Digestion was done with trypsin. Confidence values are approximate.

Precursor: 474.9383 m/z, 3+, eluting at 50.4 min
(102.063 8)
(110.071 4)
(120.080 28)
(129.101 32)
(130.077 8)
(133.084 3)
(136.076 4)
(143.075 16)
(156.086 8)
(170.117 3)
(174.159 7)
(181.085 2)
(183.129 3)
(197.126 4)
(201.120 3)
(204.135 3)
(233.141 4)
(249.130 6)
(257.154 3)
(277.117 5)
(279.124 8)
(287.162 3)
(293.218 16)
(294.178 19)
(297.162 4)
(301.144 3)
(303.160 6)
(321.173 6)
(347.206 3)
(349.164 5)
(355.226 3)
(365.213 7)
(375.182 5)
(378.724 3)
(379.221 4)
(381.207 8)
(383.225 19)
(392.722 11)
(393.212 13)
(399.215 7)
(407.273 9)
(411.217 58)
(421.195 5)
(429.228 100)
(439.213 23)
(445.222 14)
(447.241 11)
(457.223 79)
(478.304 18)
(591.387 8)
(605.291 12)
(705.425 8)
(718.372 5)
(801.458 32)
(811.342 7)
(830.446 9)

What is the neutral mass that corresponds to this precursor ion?
It comes to 1421.793 Da, via (m/z − 1.00728) × 3.

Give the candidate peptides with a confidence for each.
{"AKFEELNLALFK": 0.99}

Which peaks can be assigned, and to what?
294.178 -> y2; 204.135 -> y3(2+); 478.304 -> y4; 591.387 -> y5; 705.425 -> y6; 347.206 -> b3; 605.291 -> b5; 718.372 -> b6; 129.101 -> y1-H2O; 120.080 -> imm(F)

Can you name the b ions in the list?
b3, b5 and b6.

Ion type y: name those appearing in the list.
y2, y3, y4, y5 and y6.

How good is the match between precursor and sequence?
A theoretical m/z of 474.9379 puts the error at +0.9 ppm.